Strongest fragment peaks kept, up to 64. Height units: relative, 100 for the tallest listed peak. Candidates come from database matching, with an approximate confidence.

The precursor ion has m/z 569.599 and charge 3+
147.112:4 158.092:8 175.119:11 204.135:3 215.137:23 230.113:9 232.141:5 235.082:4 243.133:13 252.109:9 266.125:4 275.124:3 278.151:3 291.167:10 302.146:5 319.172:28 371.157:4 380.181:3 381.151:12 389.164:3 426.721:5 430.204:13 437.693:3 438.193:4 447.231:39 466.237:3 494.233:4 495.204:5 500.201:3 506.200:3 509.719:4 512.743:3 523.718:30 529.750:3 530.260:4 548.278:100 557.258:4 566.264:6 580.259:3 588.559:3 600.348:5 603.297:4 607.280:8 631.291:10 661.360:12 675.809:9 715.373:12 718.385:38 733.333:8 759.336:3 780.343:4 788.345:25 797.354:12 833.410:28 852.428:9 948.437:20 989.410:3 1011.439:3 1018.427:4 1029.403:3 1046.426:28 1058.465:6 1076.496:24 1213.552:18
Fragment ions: 175.119: y(1) +R | 232.141: y(2) +G | 319.172: y(3) +S | 447.231: y(4) +Q | 548.278: y(5) +T | 661.360: y(6) +L | 718.385: y(7) +G | 833.410: y(8) +D | 948.437: y(9) +D | 1076.496: y(10) +Q | 1213.552: y(11) +H | 607.280: y(11)^2+ | 675.809: y(12)^2+ +H | 797.354: y(14)^2+ +EN | 243.133: b(2) +IE | 494.233: b(4) +NH | 631.291: b(5) +H | 380.181: b(6)^2+ +Q | 437.693: b(7)^2+ +D | 989.410: b(8) +D | 495.204: b(8)^2+ | 1046.426: b(9) +G | 523.718: b(9)^2+ | 580.259: b(10)^2+ +L | 158.092: y(1)-NH3 | 302.146: y(3)-NH3 | 430.204: y(4)-NH3 | 529.750: y(10)-H2O^2+ | 788.345: y(14)-H2O^2+ | 1029.403: b(9)-NH3 | 215.137: a(2) | 466.237: a(4) | 603.297: a(5) | 1018.427: a(9) | 230.113: internal TQ | 252.109: internal NH | 266.125: internal HQ | 275.124: internal HH | 381.151: internal ENH | 389.164: internal NHH
Best match: IENHHQDDGLTQSGR (confidence 0.99)
Mods: none | Calculated monoisotopic mass: 1705.7768 Da | Matched intensity: 83% | Bond coverage: 14 of 14 | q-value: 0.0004 | Neutral mass: 1705.775 Da | Stretches of unproven order: none

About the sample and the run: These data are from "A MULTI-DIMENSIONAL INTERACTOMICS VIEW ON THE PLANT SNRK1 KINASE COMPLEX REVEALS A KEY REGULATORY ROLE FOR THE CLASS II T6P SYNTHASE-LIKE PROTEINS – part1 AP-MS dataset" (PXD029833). Taxon: Arabidopsis thaliana. The protease here was trypsin.